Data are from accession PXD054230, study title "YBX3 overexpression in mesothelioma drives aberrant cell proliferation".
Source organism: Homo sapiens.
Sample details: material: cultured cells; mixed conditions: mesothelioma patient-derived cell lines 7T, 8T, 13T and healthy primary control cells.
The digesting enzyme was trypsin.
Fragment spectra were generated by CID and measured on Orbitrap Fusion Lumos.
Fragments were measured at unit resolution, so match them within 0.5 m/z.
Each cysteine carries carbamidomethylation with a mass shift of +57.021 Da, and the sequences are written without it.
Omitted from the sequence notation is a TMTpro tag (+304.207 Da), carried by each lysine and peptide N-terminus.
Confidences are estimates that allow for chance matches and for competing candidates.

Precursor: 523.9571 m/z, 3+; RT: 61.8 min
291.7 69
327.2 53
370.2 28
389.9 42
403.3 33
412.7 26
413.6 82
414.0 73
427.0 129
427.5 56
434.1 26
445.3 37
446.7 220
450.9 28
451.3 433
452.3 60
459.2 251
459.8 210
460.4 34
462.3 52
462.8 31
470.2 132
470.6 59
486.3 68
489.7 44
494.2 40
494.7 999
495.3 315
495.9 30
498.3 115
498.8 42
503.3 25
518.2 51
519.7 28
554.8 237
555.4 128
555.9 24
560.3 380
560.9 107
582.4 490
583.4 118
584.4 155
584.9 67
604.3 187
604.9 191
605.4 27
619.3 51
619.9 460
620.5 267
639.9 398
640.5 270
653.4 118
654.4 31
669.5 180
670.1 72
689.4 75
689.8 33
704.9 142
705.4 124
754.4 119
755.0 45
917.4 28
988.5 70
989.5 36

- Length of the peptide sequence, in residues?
  The peptide is 8 residues long.

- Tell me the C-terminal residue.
  Lysine [K].

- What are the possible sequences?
  TSFNYAMK - confident, 99%

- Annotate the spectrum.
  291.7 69 y2++
327.2 53 unknown
370.2 28 unknown
389.9 42 unknown
403.3 33 unknown
412.7 26 unknown
413.6 82 unknown
414.0 73 unknown
427.0 129 unknown
427.5 56 unknown
434.1 26 unknown
445.3 37 unknown
446.7 220 unknown
450.9 28 unknown
451.3 433 y1
452.3 60 y1 isotope
459.2 251 b5++
459.8 210 unknown
460.4 34 unknown
462.3 52 unknown
462.8 31 unknown
470.2 132 unknown
470.6 59 unknown
486.3 68 unknown
489.7 44 unknown
494.2 40 unknown
494.7 999 b6++
495.3 315 unknown
495.9 30 unknown
498.3 115 unknown
498.8 42 unknown
503.3 25 unknown
518.2 51 unknown
519.7 28 unknown
554.8 237 unknown
555.4 128 unknown
555.9 24 unknown
560.3 380 b7++
560.9 107 unknown
582.4 490 y2
583.4 118 y2 isotope
584.4 155 unknown
584.9 67 unknown
604.3 187 unknown
604.9 191 unknown
605.4 27 unknown
619.3 51 unknown
619.9 460 unknown
620.5 267 unknown
639.9 398 unknown
640.5 270 unknown
653.4 118 y3
654.4 31 y3 isotope
669.5 180 unknown
670.1 72 unknown
689.4 75 unknown
689.8 33 unknown
704.9 142 unknown
705.4 124 unknown
754.4 119 b4
755.0 45 unknown
917.4 28 b5
988.5 70 b6
989.5 36 b6 isotope